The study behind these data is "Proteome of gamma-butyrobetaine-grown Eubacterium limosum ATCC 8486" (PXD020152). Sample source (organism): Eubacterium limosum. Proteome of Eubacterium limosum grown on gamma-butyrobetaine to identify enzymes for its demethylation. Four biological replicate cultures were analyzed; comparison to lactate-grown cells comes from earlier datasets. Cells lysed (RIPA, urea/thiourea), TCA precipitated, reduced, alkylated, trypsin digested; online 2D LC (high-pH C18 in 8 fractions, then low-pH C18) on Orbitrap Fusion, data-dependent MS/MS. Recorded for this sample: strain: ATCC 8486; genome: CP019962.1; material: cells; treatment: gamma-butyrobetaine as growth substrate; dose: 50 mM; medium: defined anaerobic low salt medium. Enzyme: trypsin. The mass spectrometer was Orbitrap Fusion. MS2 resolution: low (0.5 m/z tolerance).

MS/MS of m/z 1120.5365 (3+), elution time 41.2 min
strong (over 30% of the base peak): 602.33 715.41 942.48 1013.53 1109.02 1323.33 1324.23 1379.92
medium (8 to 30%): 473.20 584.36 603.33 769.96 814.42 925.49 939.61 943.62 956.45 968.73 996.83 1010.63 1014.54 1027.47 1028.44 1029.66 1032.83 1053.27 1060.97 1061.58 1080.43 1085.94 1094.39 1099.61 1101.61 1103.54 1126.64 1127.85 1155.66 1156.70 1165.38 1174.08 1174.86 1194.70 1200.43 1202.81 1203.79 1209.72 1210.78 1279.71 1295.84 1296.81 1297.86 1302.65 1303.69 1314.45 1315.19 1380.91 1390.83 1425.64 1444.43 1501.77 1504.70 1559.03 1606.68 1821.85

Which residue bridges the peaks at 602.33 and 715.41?
A residue mass of 113.08, that of leucine or isoleucine (L/I), matches the observed gap of 113.08.

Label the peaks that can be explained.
{"b24^2+": 1323.33, "y8": 942.48, "b25^2+": 1379.92, "y5": 602.33, "y9": 1013.53, "y6": 715.41, "y9 isotope": 1014.54, "b22^2+": 1209.72, "b8": 956.45, "y8 isotope": 943.62, "y7": 814.42, "b21^2+": 1174.08, "y10": 1126.64, "b19^2+": 1060.97, "y12": 1296.81, "b28^2+": 1559.03, "b11": 1302.65, "y22^2+": 1202.81, "b9": 1027.47, "b13": 1504.70, "y5-H2O": 584.36, "b10": 1155.66, "y13": 1425.64, "b26^2+": 1444.43, "y8-NH3": 925.49, "b16": 1821.85, "y4": 473.20, "y23^2+": 1295.84, "b11 isotope": 1303.69, "y12-NH3": 1279.71, "b27^2+": 1501.77, "y12 isotope": 1297.86, "y5 isotope": 603.33, "y14^2+": 769.96}

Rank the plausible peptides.
1. AIVEENNWAQM[+15.9949]SDTSELEGIIAQVIEDNPK	confident, 99%

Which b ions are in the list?
b8, b9, b10, b11, b13, b16, b19, b21, b22, b24, b25, b26, b27 and b28.

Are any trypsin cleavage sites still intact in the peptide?
None.

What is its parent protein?
Aspartyl/glutamyl-tRNA(Asn/Gln) amidotransferase subunit B (gatB, A0AAC9QV56), residues 403 to 432.